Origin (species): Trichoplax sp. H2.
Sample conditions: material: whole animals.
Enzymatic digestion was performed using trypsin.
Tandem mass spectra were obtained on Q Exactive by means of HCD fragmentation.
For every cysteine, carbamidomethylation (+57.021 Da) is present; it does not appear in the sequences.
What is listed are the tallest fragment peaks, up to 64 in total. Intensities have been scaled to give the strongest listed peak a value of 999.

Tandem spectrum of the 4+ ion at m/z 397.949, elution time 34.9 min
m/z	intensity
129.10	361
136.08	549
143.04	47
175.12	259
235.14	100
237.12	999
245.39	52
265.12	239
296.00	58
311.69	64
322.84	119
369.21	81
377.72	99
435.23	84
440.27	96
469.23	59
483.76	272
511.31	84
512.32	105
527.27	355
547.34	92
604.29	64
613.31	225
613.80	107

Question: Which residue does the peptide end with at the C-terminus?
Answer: The residue is arginine (R).

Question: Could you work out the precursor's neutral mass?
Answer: 1587.767 Da, obtained as 4 × (m/z − 1.00728).

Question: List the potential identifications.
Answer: TYVGDSPDDKAHKR (99%)

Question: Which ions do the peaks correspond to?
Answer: Imm-Y at 136.08, y1 at 175.12, a2 at 237.12, b2 at 265.12, y5-NH3 2+ at 311.69, y8 3+ at 322.84, y6 2+ at 377.72, y7 2+ at 435.23, y3 at 440.27, y8 2+ at 483.76, y4 at 511.31, y9 2+ at 527.27, y11-H2O 2+ at 604.29, y11 2+ at 613.31

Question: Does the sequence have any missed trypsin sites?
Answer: 2: after K10 and K13.

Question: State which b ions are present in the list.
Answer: b2.

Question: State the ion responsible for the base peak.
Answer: That peak, m/z 237.12, is a2: the first 2 residues (TY), charge 1+, minus CO.